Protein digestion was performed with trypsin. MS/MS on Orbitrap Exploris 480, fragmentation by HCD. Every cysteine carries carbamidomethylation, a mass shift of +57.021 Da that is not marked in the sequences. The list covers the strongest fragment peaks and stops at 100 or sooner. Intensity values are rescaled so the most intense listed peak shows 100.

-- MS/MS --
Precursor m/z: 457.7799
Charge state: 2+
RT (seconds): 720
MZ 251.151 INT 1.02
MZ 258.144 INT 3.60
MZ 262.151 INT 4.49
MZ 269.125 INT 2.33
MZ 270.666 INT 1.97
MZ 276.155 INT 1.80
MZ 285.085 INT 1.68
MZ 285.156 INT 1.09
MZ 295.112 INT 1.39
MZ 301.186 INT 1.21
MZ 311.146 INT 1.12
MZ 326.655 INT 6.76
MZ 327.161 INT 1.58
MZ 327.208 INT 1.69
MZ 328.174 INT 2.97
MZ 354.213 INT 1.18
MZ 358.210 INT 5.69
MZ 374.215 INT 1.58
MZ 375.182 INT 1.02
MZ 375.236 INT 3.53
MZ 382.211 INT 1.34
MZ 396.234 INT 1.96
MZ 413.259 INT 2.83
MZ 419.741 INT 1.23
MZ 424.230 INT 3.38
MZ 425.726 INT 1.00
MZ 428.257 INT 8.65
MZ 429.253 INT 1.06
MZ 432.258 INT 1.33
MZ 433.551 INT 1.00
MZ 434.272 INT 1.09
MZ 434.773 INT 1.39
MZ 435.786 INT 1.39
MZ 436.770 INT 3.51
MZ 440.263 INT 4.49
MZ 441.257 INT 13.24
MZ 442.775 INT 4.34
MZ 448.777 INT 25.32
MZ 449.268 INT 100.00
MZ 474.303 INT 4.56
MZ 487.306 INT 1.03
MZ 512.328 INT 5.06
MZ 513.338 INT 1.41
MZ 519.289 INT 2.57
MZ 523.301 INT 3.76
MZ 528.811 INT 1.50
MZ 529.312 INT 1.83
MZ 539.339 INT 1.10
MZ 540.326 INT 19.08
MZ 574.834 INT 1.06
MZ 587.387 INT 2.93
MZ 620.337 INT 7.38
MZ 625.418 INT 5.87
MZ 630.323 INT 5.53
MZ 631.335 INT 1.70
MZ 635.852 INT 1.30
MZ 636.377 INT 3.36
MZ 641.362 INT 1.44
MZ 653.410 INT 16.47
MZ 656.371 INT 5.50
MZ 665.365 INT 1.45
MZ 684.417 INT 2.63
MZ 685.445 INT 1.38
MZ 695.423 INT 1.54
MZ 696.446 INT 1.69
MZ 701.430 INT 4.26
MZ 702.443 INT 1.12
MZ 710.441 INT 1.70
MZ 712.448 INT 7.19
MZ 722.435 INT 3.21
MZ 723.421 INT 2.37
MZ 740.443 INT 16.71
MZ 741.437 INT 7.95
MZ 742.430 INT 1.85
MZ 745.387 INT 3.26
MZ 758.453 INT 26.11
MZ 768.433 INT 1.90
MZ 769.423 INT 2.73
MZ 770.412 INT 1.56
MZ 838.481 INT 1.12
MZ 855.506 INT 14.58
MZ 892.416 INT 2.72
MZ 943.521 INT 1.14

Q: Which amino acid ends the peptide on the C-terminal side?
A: The residue is arginine (R).

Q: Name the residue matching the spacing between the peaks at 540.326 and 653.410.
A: The gap comes to 113.084. The residue that fits is leucine or isoleucine (L/I), residue mass 113.084.

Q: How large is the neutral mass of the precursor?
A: 913.545 Da, the result of (m/z minus 1.00728) times 2.

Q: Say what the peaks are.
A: {"y2": 262.151, "y3": 375.236, "y4": 474.303, "y5": 587.387, "y6": 701.430, "y7": 758.453, "b3": 328.174, "b4": 441.257, "b5": 540.326, "b5(2+)": 270.666, "b6": 653.410, "b6(2+)": 327.208, "b7": 740.443, "y3-17": 358.210, "b3-17": 311.146, "b4-17": 424.230, "b5-17": 523.301, "b6-17": 636.377, "b7-18": 722.435, "b7-17": 723.421, "a5": 512.328, "a6": 625.418, "a7": 712.448, "prec-18(2+)": 448.777, "prec-17(2+)": 449.268, "internal GNI": 285.156}

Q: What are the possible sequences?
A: RGNIVLSR
Estimated probability: 99%

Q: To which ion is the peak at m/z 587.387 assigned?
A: That's y5 at m/z 587.387, in other words the last 5 residues (IVLSR), charge 1+.

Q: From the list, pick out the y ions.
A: y2, y3, y4, y5, y6 and y7.